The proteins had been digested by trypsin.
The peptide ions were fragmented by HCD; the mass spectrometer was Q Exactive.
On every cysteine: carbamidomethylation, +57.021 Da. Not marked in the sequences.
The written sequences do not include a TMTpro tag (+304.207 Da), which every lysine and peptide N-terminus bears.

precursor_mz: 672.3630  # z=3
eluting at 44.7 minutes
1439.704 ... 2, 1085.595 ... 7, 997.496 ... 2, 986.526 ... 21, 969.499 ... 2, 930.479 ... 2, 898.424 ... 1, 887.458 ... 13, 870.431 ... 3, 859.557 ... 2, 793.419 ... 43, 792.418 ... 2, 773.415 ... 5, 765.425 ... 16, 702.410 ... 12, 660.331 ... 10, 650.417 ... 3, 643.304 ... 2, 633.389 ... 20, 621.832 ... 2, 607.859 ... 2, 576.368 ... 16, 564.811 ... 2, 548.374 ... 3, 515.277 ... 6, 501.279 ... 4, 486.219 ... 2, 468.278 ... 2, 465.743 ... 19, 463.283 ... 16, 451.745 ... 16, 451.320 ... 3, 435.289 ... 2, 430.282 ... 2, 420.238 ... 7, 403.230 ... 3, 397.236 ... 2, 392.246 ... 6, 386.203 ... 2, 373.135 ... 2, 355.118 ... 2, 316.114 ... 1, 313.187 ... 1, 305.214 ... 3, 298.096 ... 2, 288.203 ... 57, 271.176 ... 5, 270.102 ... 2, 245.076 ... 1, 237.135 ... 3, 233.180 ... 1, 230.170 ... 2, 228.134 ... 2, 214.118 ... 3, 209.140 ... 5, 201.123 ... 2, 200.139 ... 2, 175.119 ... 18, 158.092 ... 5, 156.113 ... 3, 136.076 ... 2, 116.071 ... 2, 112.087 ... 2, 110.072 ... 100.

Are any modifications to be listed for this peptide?
None to report.

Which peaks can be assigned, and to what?
imm. H 110.072, imm. R-NH3 112.087, y1-NH3 158.092, y1 175.119, int NI-CO 200.139, int HV-CO 209.140, int VN 214.118, int NI 228.134, int HV 237.135, int ED 245.076, int CH-CO 270.102, y2-NH3 271.176, y2 288.203, int CH 298.096, cleaved tag 305.214, int VVN 313.187, int AED 316.114, int GCH 355.118, int GAED 373.135, y3-NH3 386.203, b1 392.246, y3 403.230, a2 435.289, b2 463.283, b6 2+ 465.743, b7 2+ 515.277, a3 548.374, b8 2+ 564.811, b3 576.368, b9 2+ 621.832, b4 633.389, y6-NH3 643.304, y6 660.331, a5 765.425, y7 773.415, b5 793.419, y8-NH3 870.431, y8 887.458, b6 930.479, y9-NH3 969.499, y9 986.526, y10 1085.595, y13 1439.704

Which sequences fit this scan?
SAIGCHVVNIGAEDLR [confident]

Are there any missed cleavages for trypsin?
It has none.